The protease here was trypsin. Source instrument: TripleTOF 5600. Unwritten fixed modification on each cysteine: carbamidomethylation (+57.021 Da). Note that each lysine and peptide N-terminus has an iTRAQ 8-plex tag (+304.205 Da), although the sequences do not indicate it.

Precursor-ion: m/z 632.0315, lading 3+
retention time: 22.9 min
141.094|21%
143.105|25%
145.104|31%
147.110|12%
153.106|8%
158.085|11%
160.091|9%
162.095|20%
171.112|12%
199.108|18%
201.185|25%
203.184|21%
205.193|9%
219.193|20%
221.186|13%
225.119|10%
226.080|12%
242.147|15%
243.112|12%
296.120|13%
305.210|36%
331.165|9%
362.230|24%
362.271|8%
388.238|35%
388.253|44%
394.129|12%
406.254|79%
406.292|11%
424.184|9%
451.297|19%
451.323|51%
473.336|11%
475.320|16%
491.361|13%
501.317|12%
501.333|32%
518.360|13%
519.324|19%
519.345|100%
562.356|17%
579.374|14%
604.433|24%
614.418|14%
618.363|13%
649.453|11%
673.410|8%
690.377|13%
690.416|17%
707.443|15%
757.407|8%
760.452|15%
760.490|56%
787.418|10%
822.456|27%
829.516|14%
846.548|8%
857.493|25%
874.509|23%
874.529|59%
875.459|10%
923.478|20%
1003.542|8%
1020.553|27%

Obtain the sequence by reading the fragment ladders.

The uncharged mass of the precursor at m/z 632.0315 (3+) is 1893.073 Da.

y ions, from the C-terminus, starting at water plus a proton (19.018):
y1 451.323: +432.305 = K(+304.21)
y2 579.374: +128.051 = Q
y3 707.443: +128.069 = Q
y4 822.456: +115.013 = D
y6 1020.553: +198.097 = a gap that could be P + T
What remains between the final y ion and the whole peptide (MH+)? 873.53 = a stretch that the mass alone does not identify

With a proton (1.007) as the starting point, the b ladder from the N-terminus reads:
b1 406.254: +405.247 = T with the terminal +304.21
b2 519.345: +113.091 = L/I
b4 760.490: +241.145 = a gap that could be L/I + Q
b5 874.529: +114.039 = N

Reading, N- to C-terminus: TL[241.145]N[198.097]DQQK (unresolved stretches are given as masses). L is written for L/I.

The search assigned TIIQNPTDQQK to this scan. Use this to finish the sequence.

241.145 = IQ (calculated 241.143)
198.097 = PT (calculated 198.100)
Whole peptide: calculated 1893.078 Da, measured 1893.073.

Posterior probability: 99%
Ions assigned: 171.112 internal-PT-28; 199.108 internal-PT; 305.210 whole tag; 406.254 b1; 451.323 y1; 501.333 b2-18; 519.345 b2; 562.356 y2-17; 579.374 y2; 604.433 a3; 614.418 b3-18; 690.416 y3-17; 707.443 y3; 760.490 b4; 822.456 y4; 857.493 b5-17; 874.529 b5; 1003.542 y6-17; 1020.553 y6